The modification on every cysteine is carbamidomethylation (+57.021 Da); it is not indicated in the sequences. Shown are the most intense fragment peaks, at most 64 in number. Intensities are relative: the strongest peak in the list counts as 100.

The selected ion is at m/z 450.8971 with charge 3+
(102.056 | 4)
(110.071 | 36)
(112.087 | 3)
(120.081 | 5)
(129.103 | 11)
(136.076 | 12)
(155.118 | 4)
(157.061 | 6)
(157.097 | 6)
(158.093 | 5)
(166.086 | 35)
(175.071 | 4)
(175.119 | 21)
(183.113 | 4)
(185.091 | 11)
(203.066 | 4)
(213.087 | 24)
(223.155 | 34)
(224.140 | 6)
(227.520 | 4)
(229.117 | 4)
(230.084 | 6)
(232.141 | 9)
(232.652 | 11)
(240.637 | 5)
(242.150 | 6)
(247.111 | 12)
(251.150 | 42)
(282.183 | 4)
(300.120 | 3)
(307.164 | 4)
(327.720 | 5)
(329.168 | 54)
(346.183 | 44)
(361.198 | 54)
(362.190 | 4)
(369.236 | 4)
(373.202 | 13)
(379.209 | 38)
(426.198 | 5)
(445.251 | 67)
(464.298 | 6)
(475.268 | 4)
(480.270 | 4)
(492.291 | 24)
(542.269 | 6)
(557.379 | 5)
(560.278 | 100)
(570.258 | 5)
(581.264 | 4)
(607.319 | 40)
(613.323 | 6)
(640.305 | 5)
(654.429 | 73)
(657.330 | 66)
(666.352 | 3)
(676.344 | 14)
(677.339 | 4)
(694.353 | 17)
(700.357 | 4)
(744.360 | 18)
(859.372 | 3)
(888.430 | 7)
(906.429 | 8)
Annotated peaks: 175.12 y1 +R; 232.14 y2 +G; 346.18 y3 +N; 445.25 y4 +V; 560.28 y5 +D; 657.33 y6 +P; 329.17 y6++; 744.36 y7 +S; 251.15 b2 +HI; 379.21 b3 +Q; 492.29 b4 +I; 607.32 b5 +D; 694.35 b6 +S; 906.43 b8 +PD; 158.09 y1-NH3; 542.27 y5-H2O; 640.31 y6-NH3; 361.20 b3-H2O; 475.27 b4-NH3; 676.34 b6-H2O; 223.16 a2; 464.30 a4; 666.35 a6; 157.10 int SP-CO; 175.07 int DS-CO; 185.09 int SP; 203.07 int DS; 213.09 int PD; 229.12 int ID; 242.15 int IQ; 300.12 int DSP; 426.20 int PDVN; 110.07 imm H; 112.09 imm R-NH3
Possible identities: {"HIQIDSPDVNGR": "99%"}
Modified residues: none
Elemental formula: C56H91N19O20
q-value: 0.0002
Protein match: Mitochondrial inner membrane m-AAA protease component YTA10 (AFG3, P39925)
Residues the ladder does not order: H1-I2

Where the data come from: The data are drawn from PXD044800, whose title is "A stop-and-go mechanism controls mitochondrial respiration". The sample was prepared from Saccharomyces cerevisiae. Mitochondria solubilised in digitonin for blue-native PAGE slices, or in Laemmli buffer for SDS-PAGE sections; in-gel tryptic digestion; nano-LC C18 reversed phase; Orbitrap Exploris 480, positive mode, data-dependent HCD MS/MS, label-free. For digestion, trypsin was used. These spectra were measured on Orbitrap Exploris 480.